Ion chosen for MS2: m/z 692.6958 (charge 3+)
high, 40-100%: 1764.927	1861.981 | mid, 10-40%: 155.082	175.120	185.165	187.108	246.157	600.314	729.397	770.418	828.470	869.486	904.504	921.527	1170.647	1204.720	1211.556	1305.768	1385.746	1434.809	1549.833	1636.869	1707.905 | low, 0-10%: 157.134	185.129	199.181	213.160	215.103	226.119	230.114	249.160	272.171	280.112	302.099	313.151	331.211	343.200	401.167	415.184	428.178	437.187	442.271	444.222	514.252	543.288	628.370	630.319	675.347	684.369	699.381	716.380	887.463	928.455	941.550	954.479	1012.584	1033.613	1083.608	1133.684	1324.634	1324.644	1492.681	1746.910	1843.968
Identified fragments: 175.120 [y1 +R], 246.157 [y2 +A], 921.527 [y8], 1133.684 [y10 +VL], 1204.720 [y11 +A], 1305.768 [y12 +T], 1434.809 [y13 +E], 1549.833 [y14 +D], 1636.869 [y15 +S], 1707.905 [y16 +A], 1764.927 [y17 +G], 1861.981 [y18 +P], 215.103 [b2 +DV], 904.504 [y8-NH3], 1746.910 [y17-H2O], 1843.968 [y18-H2O], 187.108 [a2], 155.082 [int. PG], 185.165 [int. VL-CO], 213.160 [int. VL], 226.119 [int. PGA], 313.151 [int. PGAS], 428.178 [int. PGASD]
Rank 1: DVPGASDETAVLPPVRPEAR (prob. 0.99)
Modifications: none
Chemical formula: C89H146N26O31
Mass error: +0.4 ppm
Backbone bonds with an ion: 12 of 19
Source protein: Thymidylate kinase (tmk1, A0ABY3Z2K3)
Residues: 944-963
Protein's organism: Streptomyces rimosus

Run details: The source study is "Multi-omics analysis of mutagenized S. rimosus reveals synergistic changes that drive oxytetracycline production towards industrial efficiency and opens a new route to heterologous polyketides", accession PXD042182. Sample source (organism): Streptomyces rimosus subsp. rimosus. Experimental condition: material: cells. Digestion: trypsin. Instrument: Q Exactive HF. The software merged each recognised isotope cluster into one peak at charge 1.